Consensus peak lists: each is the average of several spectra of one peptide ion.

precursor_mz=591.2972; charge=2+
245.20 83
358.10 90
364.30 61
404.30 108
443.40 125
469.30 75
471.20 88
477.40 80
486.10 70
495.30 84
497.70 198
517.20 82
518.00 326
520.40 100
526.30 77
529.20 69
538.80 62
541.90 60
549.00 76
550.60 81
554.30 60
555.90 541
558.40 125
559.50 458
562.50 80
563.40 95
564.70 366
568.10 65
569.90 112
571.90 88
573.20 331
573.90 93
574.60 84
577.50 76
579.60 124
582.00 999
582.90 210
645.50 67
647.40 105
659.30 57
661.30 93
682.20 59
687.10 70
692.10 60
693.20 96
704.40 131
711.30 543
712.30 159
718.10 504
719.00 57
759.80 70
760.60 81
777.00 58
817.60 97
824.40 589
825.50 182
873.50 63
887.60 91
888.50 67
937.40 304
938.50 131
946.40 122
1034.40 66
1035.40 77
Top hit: FPIIESSM(ox)NK [0.99]
Modified residues: oxidation on M8; Formula: C52H84N12O17S; Share of listed intensity explained: 31%; Cleavages seen: 6 of 9; Protein match: Inositol phosphosphingolipids phospholipase C (css1, O74369); Protein positions: 88-97; Taxon: Schizosaccharomyces pombe; Residues the ladder does not order: E5-S6, S7-N9
Peak annotations: 495.30 -> y4 | 711.30 -> y6 | 824.40 -> y7 | 937.40 -> y8 | 469.30 -> y8(2+) | 1034.40 -> y9 | 518.00 -> y9(2+) | 245.20 -> b2 | 358.10 -> b3 | 471.20 -> b4 | 1035.40 -> b9 | 693.20 -> y6-18 | 443.40 -> a4 | 659.30 -> a6 | 712.30 -> y6+i | 825.50 -> y7+i | 938.50 -> y8+i

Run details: The sample was obtained from Schizosaccharomyces pombe. Fragmentation by CID. Low-resolution MS/MS; allow 0.5 m/z on fragment masses.